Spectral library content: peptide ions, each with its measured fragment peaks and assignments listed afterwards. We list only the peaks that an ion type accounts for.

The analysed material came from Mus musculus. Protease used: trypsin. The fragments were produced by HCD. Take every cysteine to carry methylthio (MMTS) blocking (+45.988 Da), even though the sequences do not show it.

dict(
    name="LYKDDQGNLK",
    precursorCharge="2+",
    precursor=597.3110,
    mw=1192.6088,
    ions=[
    (84.045,3,"Imm-Q-NH3"),
    (84.081,34,"Imm-K-NH3"),
    (86.097,36,"Imm-L/I"),
    (87.056,4,"Imm-N"),
    (129.102,100,"y1-H2O+"),
    (130.086,13,"y1-NH3+"),
    (136.076,53,"Imm-Y"),
    (147.113,22,"y1+"),
    (244.093,2,"int. DQ"),
    (249.159,70,"a2+"),
    (260.197,9,"y2+"),
    (277.155,5,"b2+"),
    (292.165,10,"int. YK"),
    (431.261,4,"y4+"),
    (450.726,20,"y8-NH3++"),
    (459.238,74,"y8++"),
    (520.276,3,"b4+"),
    (532.256,4,"y9-NH3++"),
    (540.769,46,"y9++"),
    (542.294,4,"y5-NH3+"),
    (559.320,17,"y5+"),
    (635.305,4,"b5+"),
    (674.345,19,"y6+"),
    (772.353,3,"y7-NH3+"),
    (789.373,68,"y7+"),
    (899.459,4,"y8-H2O+"),
    (900.442,5,"y8-NH3+"),
    (917.471,59,"y8+"),
    (1080.534,11,"y9+")
]
)
Estimated probability: 0.99

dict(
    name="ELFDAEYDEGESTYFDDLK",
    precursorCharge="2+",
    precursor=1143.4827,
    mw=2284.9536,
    ions=[
    (187.071,17,"int. DA"),
    (201.087,17,"int. AE"),
    (215.139,77,"a2+"),
    (235.108,11,"int. FD-CO"),
    (243.134,75,"b2+"),
    (260.196,36,"y2+"),
    (263.103,98,"int. FD"),
    (316.113,23,"int. DAE"),
    (334.140,49,"int. FDA"),
    (375.224,23,"y3+"),
    (463.183,25,"int. FDAE"),
    (487.217,54,"b4-H2O+"),
    (490.250,21,"y4+"),
    (558.254,13,"b5-H2O+"),
    (637.320,51,"y5+"),
    (800.383,45,"y6+"),
    (901.433,22,"y7+"),
    (988.462,62,"y8+"),
    (1117.496,14,"y9+"),
    (1174.522,88,"y10+"),
    (1285.550,22,"y11-H2O+"),
    (1303.571,66,"y11+"),
    (1418.588,86,"y12+"),
    (1581.662,100,"y13+"),
    (1710.697,19,"y14+"),
    (1781.735,17,"y15+")
]
)
Estimated probability: 0.99